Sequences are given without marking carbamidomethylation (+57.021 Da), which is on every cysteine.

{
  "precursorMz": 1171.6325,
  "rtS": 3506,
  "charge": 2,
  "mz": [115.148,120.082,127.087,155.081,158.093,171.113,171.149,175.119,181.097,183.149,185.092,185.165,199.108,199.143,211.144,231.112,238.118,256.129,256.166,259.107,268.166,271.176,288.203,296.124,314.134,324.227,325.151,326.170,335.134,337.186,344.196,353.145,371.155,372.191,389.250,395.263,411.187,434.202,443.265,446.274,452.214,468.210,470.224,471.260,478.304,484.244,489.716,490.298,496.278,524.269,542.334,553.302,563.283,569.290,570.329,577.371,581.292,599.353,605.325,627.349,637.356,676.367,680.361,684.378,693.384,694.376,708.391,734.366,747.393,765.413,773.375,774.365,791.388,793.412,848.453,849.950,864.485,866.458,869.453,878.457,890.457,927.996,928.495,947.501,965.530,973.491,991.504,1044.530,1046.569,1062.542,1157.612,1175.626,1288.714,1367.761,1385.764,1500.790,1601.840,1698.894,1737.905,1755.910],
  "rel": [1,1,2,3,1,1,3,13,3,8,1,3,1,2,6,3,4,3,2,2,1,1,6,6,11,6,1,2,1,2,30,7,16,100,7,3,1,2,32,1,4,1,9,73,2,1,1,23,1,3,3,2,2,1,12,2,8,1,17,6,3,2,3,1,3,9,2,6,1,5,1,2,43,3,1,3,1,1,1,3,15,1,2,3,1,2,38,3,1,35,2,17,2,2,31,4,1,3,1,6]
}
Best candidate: QFIVVGPTDPILATVGEN[Deamidated]TTLR
P(correct): 0.99
Chemical formula: C105H172N26O34
Calculated mass: 2341.2529 Da
Error: -1.1 ppm
Backbone bonds with an ion: 18 of 21
Protein: Butyrophilin subfamily 2 member A1 (BTN2A1, Q7KYR7)
Organism: Homo sapiens
Explained peaks:
mz,ion
372.191,b3-NH3
471.260,b4-NH3
791.388,y7
991.504,y9
1062.542,y10
1385.764,y13
490.298,y4
1175.626,y11
605.325,y5
371.155,int(GPTD)
890.457,y8
175.119,y1
570.329,b5-NH3
314.134,int(PTD)
183.149,int(PI-CO)
389.250,y3
1755.910,y17
211.144,int(PI)
324.227,int(PIL)
288.203,y2
734.366,y6
296.124,int(PTD-H2O)
627.349,b6-NH3
238.118,int(GPT-H2O)
1500.790,y14
878.457,y17++
1044.530,y10-H2O
395.263,int(PILA)
171.149,int(VV-CO)
155.081,int(GP)
1698.894,y16
524.269,int(PTDPI)
256.129,int(GPT)
181.097,int(PT-H2O)
693.384,y13++
849.950,y16++
637.356,int(PTDPIL)
127.087,int(GP-CO)
259.107,b2-NH3
1157.612,y11-H2O
1288.714,y12
326.170,int(DPI)
256.166,int(VVG)
1367.761,y13-H2O
199.143,int(VV)
928.495,y18++ iso1
973.491,y9-H2O
774.365,y7-NH3
171.113,int(PT-CO)
158.093,y1-NH3
927.996,y18++
869.453,y17-H2O++
411.187,int(PTDP)
199.108,int(PT)
1737.905,y17-H2O
120.082,immonium F
773.375,y7-H2O
1601.840,y15
271.176,y2-NH3
684.378,y13-H2O++

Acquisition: Sample source (organism): Homo sapiens. The experiment used HCD for fragmentation.